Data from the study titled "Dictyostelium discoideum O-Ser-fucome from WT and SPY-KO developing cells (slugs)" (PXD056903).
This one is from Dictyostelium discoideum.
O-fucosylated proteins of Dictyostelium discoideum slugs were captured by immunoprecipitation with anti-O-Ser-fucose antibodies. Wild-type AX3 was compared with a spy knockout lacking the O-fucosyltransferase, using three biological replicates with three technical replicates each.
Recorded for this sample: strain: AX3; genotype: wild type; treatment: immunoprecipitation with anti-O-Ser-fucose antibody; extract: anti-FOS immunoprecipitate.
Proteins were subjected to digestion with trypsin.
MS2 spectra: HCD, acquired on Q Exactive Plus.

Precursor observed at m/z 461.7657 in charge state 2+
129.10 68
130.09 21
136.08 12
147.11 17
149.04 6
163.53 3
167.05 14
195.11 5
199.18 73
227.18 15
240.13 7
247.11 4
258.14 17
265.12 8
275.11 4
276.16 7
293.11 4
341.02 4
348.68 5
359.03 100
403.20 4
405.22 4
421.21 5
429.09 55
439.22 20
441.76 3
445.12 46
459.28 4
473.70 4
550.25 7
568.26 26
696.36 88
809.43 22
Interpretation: IIKEYEK [0.99]
Calculated mass: 921.5171 Da
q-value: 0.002
Observed mass: 921.517 Da
Fragment annotation:
147.11  y1
276.16  y2
439.22  y3
568.26  y4
696.36  y5
348.68  y5++
809.43  y6
405.22  y6++
227.18  b2
129.10  y1-H2O
130.09  y1-NH3
258.14  y2-H2O
421.21  y3-H2O
550.25  y4-H2O
199.18  a2
265.12  int. EY-CO
293.11  int. EY
136.08  imm Y